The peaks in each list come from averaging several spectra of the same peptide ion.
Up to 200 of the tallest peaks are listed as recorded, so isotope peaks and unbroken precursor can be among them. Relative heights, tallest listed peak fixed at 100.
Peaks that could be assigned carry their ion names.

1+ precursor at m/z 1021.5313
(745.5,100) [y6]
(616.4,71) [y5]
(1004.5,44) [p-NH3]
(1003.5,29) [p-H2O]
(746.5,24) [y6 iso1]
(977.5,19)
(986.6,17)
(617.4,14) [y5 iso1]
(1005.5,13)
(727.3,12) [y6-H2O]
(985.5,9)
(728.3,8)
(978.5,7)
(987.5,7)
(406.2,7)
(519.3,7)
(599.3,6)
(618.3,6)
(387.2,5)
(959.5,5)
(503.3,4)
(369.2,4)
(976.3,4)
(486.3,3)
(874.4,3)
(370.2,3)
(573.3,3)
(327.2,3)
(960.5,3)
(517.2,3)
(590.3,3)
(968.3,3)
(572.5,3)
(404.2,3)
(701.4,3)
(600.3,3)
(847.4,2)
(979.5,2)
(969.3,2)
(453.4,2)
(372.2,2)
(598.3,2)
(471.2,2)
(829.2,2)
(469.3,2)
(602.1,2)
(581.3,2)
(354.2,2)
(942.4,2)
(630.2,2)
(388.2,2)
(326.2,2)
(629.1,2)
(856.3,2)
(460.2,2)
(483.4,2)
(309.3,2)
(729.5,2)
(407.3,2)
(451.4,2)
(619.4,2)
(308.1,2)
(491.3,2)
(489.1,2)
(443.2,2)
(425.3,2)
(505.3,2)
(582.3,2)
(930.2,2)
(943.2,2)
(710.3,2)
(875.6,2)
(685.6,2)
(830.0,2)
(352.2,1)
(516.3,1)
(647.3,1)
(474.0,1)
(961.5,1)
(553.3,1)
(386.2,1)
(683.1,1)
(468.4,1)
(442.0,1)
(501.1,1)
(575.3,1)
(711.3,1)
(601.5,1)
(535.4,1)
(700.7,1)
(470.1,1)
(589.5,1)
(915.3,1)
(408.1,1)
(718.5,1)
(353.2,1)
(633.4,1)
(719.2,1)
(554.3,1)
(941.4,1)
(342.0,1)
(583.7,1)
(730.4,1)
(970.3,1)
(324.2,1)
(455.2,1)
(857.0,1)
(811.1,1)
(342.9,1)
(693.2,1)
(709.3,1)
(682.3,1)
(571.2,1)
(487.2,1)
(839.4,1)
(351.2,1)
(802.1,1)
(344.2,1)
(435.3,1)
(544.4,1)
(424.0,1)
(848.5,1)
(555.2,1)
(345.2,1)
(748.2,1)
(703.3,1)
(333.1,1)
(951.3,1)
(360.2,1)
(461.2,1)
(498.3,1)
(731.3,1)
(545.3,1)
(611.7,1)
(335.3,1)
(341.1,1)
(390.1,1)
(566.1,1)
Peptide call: FEELVQTR (confidence 99%)
Chemical formula: C45H72N12O15
Monoisotopic mass: 1020.5240 Da
Backbone bonds with an ion: 2 of 7
Taxon: Escherichia coli

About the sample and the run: This one is from Escherichia coli. Note that fragmentation was by CID. Low-resolution MS/MS; allow 0.5 m/z on fragment masses.